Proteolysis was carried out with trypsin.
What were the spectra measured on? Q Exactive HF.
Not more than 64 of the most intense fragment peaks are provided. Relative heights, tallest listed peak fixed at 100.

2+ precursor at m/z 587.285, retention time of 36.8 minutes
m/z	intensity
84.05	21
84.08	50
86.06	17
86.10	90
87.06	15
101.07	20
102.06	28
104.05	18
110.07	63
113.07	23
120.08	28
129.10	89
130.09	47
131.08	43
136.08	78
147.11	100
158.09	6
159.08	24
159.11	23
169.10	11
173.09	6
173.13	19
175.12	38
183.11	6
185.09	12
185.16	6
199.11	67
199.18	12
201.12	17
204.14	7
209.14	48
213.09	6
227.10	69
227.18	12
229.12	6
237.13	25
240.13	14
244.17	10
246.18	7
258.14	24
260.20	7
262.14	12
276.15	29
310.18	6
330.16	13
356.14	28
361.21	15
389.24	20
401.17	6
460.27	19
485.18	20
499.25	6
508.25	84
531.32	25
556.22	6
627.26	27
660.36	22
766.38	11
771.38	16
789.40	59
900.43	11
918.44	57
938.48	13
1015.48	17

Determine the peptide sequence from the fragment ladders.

Precursor m/z = 587.285, charge = 2+, neutral mass = 1172.555 Da.

Reading the y ions from the C-terminus, with water plus a proton (19.018) as the start:
y1 147.11: +128.09 = K
y2 276.15: +129.04 = E
y3 389.24: +113.09 = L/I
y4 460.27: +71.03 = A
y6 660.36: +200.09 = a gap that could be A + E
y7 789.40: +129.04 = E
y8 918.44: +129.04 = E
y9 1015.48: +97.04 = P
Delta (MH+ - last y): 158.08 = a gap that could be A + S, or G + T

What the steps support is <158.08>PEE<200.09>ALEK; they leave the rest open. I and L are not distinguished.

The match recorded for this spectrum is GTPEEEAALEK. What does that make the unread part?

158.08 = GT (calculated 158.069)
200.09 = EA (calculated 200.080)
Whole peptide: calculated 1172.556 Da, measured 1172.555.

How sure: 99%
Peak labels: y1 = 147.11; immonium L/I = 86.10; y1-H2O = 129.10; y9++ = 508.25; y7 = 789.40; y8 = 918.44; immonium K-NH3 = 84.08; y1-NH3 = 130.09; a2 = 131.08; y2 = 276.15; internal PEE = 356.14; immonium E = 102.06; internal PEEEAA = 627.26; b2 = 159.08; y2-H2O = 258.14; y6 = 660.36; immonium E-H2O = 84.05; y3 = 389.24; internal PEEE = 485.18; y4 = 460.27; y9 = 1015.48; y7-H2O = 771.38; y8-H2O = 900.43; internal PEEEA = 556.22; y9-H2O++ = 499.25; internal EEAA = 401.17